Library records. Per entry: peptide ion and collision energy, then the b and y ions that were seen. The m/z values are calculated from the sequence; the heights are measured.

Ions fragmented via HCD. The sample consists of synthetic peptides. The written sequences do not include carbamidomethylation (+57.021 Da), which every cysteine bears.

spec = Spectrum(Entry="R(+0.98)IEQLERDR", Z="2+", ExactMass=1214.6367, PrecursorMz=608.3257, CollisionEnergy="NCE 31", ions={
    175.1190: (100.00, "y1+"),
    271.1765: (6.00, "b2+"),
    290.1459: (7.00, "y2+"),
    400.2191: (7.00, "b3+"),
    408.7198: (37.99, "y6++"),
    446.2470: (13.00, "y3+"),
    473.2411: (12.00, "y7++"),
    521.2698: (7.00, "b8++"),
    529.7831: (58.01, "y8++"),
    575.2896: (2.00, "y4+"),
    688.3737: (5.00, "y5+"),
    816.4323: (4.00, "y6+"),
    945.4749: (12.00, "y7+"),
    1041.5323: (38.99, "b8+"),
    1058.5588: (2.00, "y8+")
})

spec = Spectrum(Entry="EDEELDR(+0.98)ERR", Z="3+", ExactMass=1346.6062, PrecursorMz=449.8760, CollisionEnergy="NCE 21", ions={
    175.1190: (4.00, "y1+"),
    245.0768: (5.00, "b2+"),
    309.1775: (11.00, "y4++"),
    366.6910: (73.00, "y5++"),
    423.2330: (100.00, "y6++"),
    487.7543: (73.00, "y7++"),
    552.2756: (42.99, "y8++"),
    609.7891: (14.00, "y9++")
})

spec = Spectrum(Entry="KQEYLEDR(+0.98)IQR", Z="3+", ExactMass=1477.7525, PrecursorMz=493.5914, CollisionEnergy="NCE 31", ions={
    175.1190: (37.99, "y1+"),
    208.6344: (10.00, "y3++"),
    257.1608: (10.00, "b2+"),
    303.1775: (83.98, "y2+"),
    344.6905: (2.00, "y5++"),
    386.2034: (21.00, "b3+"),
    409.2118: (1.00, "y6++"),
    416.2616: (100.00, "y3+"),
    547.2855: (5.00, "y8++"),
    549.2667: (89.99, "b4+"),
    573.3467: (11.00, "y4+"),
    611.8068: (15.00, "y9++"),
    662.3508: (64.99, "b5+"),
    675.8361: (38.99, "y10++"),
    688.3737: (23.00, "y5+"),
    791.3934: (15.00, "b6+"),
    817.4163: (10.00, "y6+"),
    906.4203: (17.00, "b7+")
})

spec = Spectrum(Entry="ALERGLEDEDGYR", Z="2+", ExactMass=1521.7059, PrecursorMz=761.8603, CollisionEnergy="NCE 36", ions={
    175.1190: (26.00, "y1+"),
    185.1284: (13.00, "b2+"),
    314.1711: (1.00, "b3+"),
    338.1823: (3.00, "y2+"),
    395.2037: (100.00, "y3+"),
    470.2722: (11.00, "b4+"),
    510.2307: (11.00, "y4+"),
    527.2936: (1.00, "b5+"),
    605.2784: (18.01, "y10++"),
    639.2733: (29.00, "y5+"),
    640.3777: (3.00, "b6+"),
    669.7997: (2.00, "y11++"),
    726.3417: (1.00, "y12++"),
    754.3002: (12.00, "y6+"),
    769.4203: (11.00, "b7+"),
    883.3428: (10.00, "y7+"),
    884.4472: (42.99, "b8+"),
    996.4269: (6.00, "y8+"),
    1013.4898: (10.00, "b9+"),
    1053.4484: (30.00, "y9+"),
    1128.5167: (54.00, "b10+"),
    1185.5382: (13.00, "b11+"),
    1348.6016: (5.00, "b12+")
})

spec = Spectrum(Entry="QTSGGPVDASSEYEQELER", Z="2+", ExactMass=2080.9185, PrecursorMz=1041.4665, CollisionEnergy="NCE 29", ions={
    175.1190: (26.00, "y1+"),
    230.1135: (34.01, "b2+"),
    304.1616: (24.00, "y2+"),
    374.1670: (3.00, "b4+"),
    417.2456: (34.01, "y3+"),
    431.1885: (15.00, "b5+"),
    546.2882: (27.00, "y4+"),
    627.3097: (12.00, "b7+"),
    674.3468: (36.01, "y5+"),
    742.3366: (9.00, "b8+"),
    803.3893: (33.01, "y6+"),
    813.3737: (5.00, "b9+"),
    826.3759: (27.00, "y14++"),
    854.8867: (11.00, "y15++"),
    883.3974: (8.00, "y16++"),
    926.9134: (4.00, "y17++"),
    966.4527: (56.98, "y7+"),
    1095.4952: (33.01, "y8+"),
    1182.5273: (68.02, "y9+"),
    1269.5593: (97.02, "y10+"),
    1340.5964: (87.01, "y11+"),
    1455.6234: (100.00, "y12+"),
    1554.6918: (5.00, "y13+"),
    1651.7446: (22.00, "y14+"),
    1708.7660: (10.00, "y15+"),
    1765.7875: (11.00, "y16+"),
    1852.8196: (4.00, "y17+")
})

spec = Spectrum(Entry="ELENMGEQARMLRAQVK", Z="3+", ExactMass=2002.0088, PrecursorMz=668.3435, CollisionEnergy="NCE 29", ions={
    147.1128: (2.00, "y1+"),
    243.1339: (18.99, "b2+"),
    372.1765: (4.00, "b3+"),
    536.8240: (4.00, "y9++"),
    600.8533: (8.00, "y10++"),
    617.2599: (1.00, "b5+"),
    665.3746: (9.00, "y11++"),
    693.8854: (89.01, "y12++"),
    759.4056: (41.99, "y13++"),
    816.4271: (71.00, "y14++"),
    880.9484: (100.00, "y15++"),
    928.9589: (6.00, "b16++"),
    937.4904: (4.00, "y16++")
})

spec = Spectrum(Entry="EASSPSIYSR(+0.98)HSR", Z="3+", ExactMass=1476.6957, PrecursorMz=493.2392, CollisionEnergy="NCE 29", ions={
    175.1190: (3.00, "y1+"),
    200.1086: (5.00, "y3++"),
    201.0870: (8.00, "b2+"),
    262.1510: (9.00, "y2+"),
    399.2099: (41.99, "y3+"),
    403.6988: (13.00, "y6++"),
    460.2408: (9.00, "y7++"),
    503.7569: (23.00, "y8++"),
    552.2833: (100.00, "y9++"),
    556.2950: (6.00, "y4+"),
    595.7993: (12.00, "y10++"),
    639.3153: (11.00, "y11++"),
    643.3270: (21.00, "y5+"),
    806.3904: (32.01, "y6+"),
    919.4744: (9.00, "y7+"),
    1006.5065: (12.00, "y8+"),
    1103.5592: (2.00, "y9+")
})

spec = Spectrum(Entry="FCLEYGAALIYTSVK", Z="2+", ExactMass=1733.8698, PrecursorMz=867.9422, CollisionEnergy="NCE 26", ions={
    147.1128: (3.00, "y1+"),
    246.1812: (1.00, "y2+"),
    308.1064: (89.01, "b2+"),
    333.2133: (8.00, "y3+"),
    421.1904: (29.00, "b3+"),
    434.2609: (10.00, "y4+"),
    550.2330: (35.01, "b4+"),
    597.3243: (25.00, "y5+"),
    710.4083: (18.01, "y6+"),
    713.2963: (10.00, "b5+"),
    770.3178: (2.00, "b6+"),
    794.4080: (5.00, "y14++"),
    823.4924: (20.00, "y7+"),
    841.3549: (5.00, "b7+"),
    894.5295: (30.00, "y8+"),
    912.3920: (7.00, "b8+"),
    965.5666: (20.00, "y9+"),
    1022.5881: (100.00, "y10+"),
    1025.4761: (7.00, "b9+"),
    1138.5602: (4.00, "b10+"),
    1185.6514: (85.99, "y11+"),
    1314.6940: (56.01, "y12+"),
    1427.7781: (56.01, "y13+")
})

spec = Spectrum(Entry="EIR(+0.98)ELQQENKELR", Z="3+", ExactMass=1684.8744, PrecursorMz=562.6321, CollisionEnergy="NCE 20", ions={
    243.1339: (7.00, "b2+"),
    288.2030: (5.00, "y2+"),
    330.1954: (2.00, "y5++"),
    394.7167: (4.00, "y6++"),
    400.2191: (2.00, "b3+"),
    417.2456: (1.00, "y3+"),
    449.7351: (1.00, "b7++"),
    458.7460: (18.99, "y7++"),
    514.2563: (8.00, "b8++"),
    522.7753: (56.01, "y8++"),
    579.3173: (77.98, "y9++"),
    635.3253: (7.00, "b10++"),
    643.8386: (100.00, "y10++"),
    722.3812: (31.01, "y11++")
})

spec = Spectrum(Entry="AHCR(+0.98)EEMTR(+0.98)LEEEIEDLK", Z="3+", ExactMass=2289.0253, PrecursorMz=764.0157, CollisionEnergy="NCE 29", ions={
    147.1128: (18.99, "y1+"),
    209.1033: (15.00, "b2+"),
    260.1969: (24.00, "y2+"),
    369.1339: (4.00, "b3+"),
    375.2238: (23.00, "y3+"),
    392.6558: (9.00, "b6++"),
    504.2664: (31.01, "y4+"),
    508.6999: (13.00, "b8++"),
    526.2191: (5.00, "b4+"),
    559.2848: (13.00, "y9++"),
    587.2424: (5.00, "b9++"),
    617.3505: (29.00, "y5+"),
    655.2617: (15.00, "b5+"),
    746.3931: (32.01, "y6+"),
    784.3043: (37.99, "b6+"),
    875.4357: (66.99, "y7+"),
    915.3447: (33.01, "b7+"),
    1004.4783: (100.00, "y8+"),
    1016.3925: (18.99, "b8+"),
    1117.5623: (75.00, "y9+"),
    1173.4775: (5.00, "b9+")
})

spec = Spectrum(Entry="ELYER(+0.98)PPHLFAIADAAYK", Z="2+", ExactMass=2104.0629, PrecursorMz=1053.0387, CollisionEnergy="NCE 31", ions={
    147.1128: (7.00, "y1+"),
    243.1339: (23.00, "b2+"),
    310.1761: (21.00, "y2+"),
    381.2133: (9.00, "y3+"),
    406.1973: (18.01, "b3+"),
    452.2504: (16.00, "y4+"),
    535.2399: (16.00, "b4+"),
    567.2773: (5.00, "y5+"),
    610.3271: (6.00, "y11++"),
    638.3144: (10.00, "y6+"),
    658.8535: (4.00, "y12++"),
    692.3250: (3.00, "b5+"),
    707.3799: (93.02, "y13++"),
    751.3985: (6.00, "y7+"),
    785.9225: (4.00, "y14++"),
    822.4356: (7.00, "y8+"),
    931.9754: (2.00, "y16++"),
    969.5040: (14.00, "y9+"),
    1082.5880: (8.00, "y10+"),
    1219.6470: (18.01, "y11+"),
    1316.6997: (16.00, "y12+"),
    1354.6790: (1.00, "b11+"),
    1413.7526: (100.00, "y13+")
})

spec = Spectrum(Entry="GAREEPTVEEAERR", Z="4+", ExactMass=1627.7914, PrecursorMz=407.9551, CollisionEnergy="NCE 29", ions={
    129.0659: (6.00, "b2+"),
    166.1137: (10.00, "y2++"),
    175.1190: (14.00, "y1+"),
    207.6084: (1.00, "b4++"),
    266.1535: (18.01, "y4++"),
    272.1297: (5.00, "b5++"),
    285.1670: (11.00, "b3+"),
    296.8226: (1.00, "y7+++"),
    320.6561: (11.00, "b6++"),
    330.6748: (22.00, "y5++"),
    331.2201: (12.00, "y2+"),
    362.8561: (21.00, "y9+++"),
    371.1799: (8.00, "b7++"),
    395.1961: (89.01, "y6++"),
    414.2096: (18.01, "b4+"),
    444.7303: (100.00, "y7++"),
    495.2542: (79.98, "y8++"),
    500.9182: (3.00, "y12+++"),
    531.2997: (3.00, "y4+"),
    543.2521: (75.98, "b5+"),
    543.7805: (49.00, "y9++"),
    660.3423: (3.00, "y5+"),
    741.3526: (7.00, "b7+"),
    789.3849: (3.00, "y6+")
})